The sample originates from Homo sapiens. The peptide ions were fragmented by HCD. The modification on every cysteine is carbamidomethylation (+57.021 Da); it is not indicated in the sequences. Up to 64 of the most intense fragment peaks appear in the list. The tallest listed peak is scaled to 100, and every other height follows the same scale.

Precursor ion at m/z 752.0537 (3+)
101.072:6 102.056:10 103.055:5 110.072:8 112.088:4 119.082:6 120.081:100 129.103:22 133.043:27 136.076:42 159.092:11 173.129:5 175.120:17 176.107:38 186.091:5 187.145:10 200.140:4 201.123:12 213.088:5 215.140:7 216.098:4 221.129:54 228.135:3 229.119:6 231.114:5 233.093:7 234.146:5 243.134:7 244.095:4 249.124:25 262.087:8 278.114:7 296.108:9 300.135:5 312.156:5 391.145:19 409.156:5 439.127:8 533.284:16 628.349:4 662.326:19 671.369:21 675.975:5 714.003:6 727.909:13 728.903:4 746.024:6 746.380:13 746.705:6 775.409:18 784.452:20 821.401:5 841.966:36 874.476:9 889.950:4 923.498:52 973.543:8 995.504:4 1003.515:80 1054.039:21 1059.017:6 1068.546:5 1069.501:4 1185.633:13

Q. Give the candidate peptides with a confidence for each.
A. FTCYDLLRPDVVLETAWR (confidence 0.99)

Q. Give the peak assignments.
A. 102.056 -> immonium E | 112.088 -> immonium R-NH3 | 120.081 -> immonium F | 133.043 -> immonium C(cam) | 136.076 -> immonium Y | 159.092 -> immonium W | 175.120 -> y1+ | 201.123 -> internal DL-CO | 213.088 -> internal PD | 215.140 -> internal LE-CO | 221.129 -> a2+ | 229.119 -> internal DL | 231.114 -> b2-H2O+ | 243.134 -> internal LE | 249.124 -> b2+ | 262.087 -> internal TC | 312.156 -> internal PDV | 391.145 -> b3-H2O+ | 409.156 -> b3+ | 439.127 -> internal CYD | 533.284 -> y4+ | 662.326 -> y5+ | 671.369 -> y11++ | 727.909 -> y12++ | 746.380 -> precursor-NH3+++ | 775.409 -> y6+ | 784.452 -> y13++ | 841.966 -> y14++ | 874.476 -> y7+ | 923.498 -> y15++ | 973.543 -> y8+ | 1003.515 -> y16++ | 1054.039 -> y17++ | 1185.633 -> y10+

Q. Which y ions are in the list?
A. y1, y4, y5, y6, y7, y8, y10, y11, y12, y13, y14, y15, y16 and y17.

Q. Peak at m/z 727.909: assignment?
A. Ion y12++ is the peak at m/z 727.909: the last 12 residues (LRPDVVLETAWR), charge 2+.